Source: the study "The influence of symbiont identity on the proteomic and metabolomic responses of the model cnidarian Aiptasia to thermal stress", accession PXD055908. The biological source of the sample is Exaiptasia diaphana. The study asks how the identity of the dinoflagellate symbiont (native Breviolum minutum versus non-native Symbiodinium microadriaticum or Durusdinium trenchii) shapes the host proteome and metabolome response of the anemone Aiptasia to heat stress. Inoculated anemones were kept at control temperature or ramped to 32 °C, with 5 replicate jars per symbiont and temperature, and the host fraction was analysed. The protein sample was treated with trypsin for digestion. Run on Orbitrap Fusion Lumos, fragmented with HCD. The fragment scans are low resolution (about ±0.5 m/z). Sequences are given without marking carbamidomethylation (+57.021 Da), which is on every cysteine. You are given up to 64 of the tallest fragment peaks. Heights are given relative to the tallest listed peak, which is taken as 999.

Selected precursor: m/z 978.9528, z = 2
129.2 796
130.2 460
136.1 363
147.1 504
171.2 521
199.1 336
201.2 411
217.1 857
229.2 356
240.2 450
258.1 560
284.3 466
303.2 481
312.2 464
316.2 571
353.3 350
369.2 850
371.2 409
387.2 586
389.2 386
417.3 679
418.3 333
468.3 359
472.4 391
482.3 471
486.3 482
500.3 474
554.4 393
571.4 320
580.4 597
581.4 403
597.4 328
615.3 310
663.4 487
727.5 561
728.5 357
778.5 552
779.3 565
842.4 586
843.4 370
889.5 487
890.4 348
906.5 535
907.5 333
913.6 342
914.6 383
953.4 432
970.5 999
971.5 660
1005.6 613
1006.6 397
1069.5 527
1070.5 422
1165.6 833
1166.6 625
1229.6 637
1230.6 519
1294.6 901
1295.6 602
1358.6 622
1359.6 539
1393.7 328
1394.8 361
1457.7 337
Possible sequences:
1. LGLSEVECVQDM[Oxidation]YNGVK, 99%
PTMs: oxidation on M12
Chemical formula: C82H133N21O30S2
Monoisotopic mass: 1955.8969 Da
Precursor error: -3.0 ppm
Intensity explained: 37%
Bonds covered: 14 of 16
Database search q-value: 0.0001
Stretches of unproven order: L1-G2, G15-V16
Fragment matches: 970.5 = y8, 417.3 = y4, 971.5 = y8 iso1, 1229.6 = y10, 1358.6 = y11, 580.4 = y5, 842.4 = y7, 727.5 = y6, 1359.6 = y11 iso1, 1069.5 = y9, 171.2 = b2, 147.1 = y1, 303.2 = y3, 500.3 = b5, 482.3 = b5-18, 284.3 = b3, 1070.5 = y9 iso1, 371.2 = b4, 843.4 = y7 iso1, 136.1 = Y immonium, 353.3 = b4-18, 1457.7 = y12, 615.3 = y10^2